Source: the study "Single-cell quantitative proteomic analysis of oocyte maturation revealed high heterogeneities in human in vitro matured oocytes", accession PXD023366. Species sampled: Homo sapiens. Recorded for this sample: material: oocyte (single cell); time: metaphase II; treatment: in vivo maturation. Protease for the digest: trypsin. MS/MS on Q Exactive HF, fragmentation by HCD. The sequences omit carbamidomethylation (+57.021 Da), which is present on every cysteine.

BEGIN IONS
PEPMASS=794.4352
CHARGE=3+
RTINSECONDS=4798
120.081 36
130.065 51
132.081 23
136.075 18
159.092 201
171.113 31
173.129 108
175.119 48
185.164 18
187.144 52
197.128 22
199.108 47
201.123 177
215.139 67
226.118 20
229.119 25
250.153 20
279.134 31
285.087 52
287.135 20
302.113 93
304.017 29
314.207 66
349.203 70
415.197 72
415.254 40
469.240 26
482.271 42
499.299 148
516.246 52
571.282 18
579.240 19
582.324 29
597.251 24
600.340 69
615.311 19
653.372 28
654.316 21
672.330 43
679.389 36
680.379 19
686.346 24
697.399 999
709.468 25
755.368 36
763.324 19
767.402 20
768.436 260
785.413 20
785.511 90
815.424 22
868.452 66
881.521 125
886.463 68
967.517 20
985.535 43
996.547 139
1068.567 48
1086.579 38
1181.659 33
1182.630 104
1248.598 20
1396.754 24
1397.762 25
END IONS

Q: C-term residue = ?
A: Residue: arginine (R).

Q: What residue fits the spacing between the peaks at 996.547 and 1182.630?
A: The spacing of 186.083 matches tryptophan (W), whose residue mass is 186.079.

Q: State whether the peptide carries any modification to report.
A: No, none.

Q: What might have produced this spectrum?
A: SLITGGASQAVTLWDLAPTPQVR (0.99)

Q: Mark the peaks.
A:
- 175.119: y1 +R
- 499.299: y4 +PQV
- 250.153: y4++
- 697.399: y6 +PT
- 349.203: y6++
- 768.436: y7 +A
- 881.521: y8 +L
- 996.547: y9 +D
- 1182.630: y10 +W
- 1396.754: y12 +TL
- 201.123: b2 +SL
- 314.207: b3 +I
- 415.254: b4 +T
- 600.340: b7 +GGA
- 815.424: b9 +SQ
- 886.463: b10 +A
- 985.535: b11 +V
- 1086.579: b12 +T
- 482.271: y4-NH3
- 679.389: y6-H2O
- 680.379: y6-NH3
- 582.324: b7-H2O
- 868.452: b10-H2O
- 967.517: b11-H2O
- 1068.567: b12-H2O
- 1181.659: b13-H2O
- 173.129: a2
- 171.113: internal AV
- 187.144: internal IT-CO
- 197.128: internal IT-H2O
- 199.108: internal PT
- 215.139: internal IT
- 226.118: internal PQ
- 229.119: internal DL
- 287.135: internal ASQ
- 302.113: internal WD
- 415.197: internal LWD
- 516.246: internal TLWD
- 159.092: immonium W
- 1397.762: y12 iso1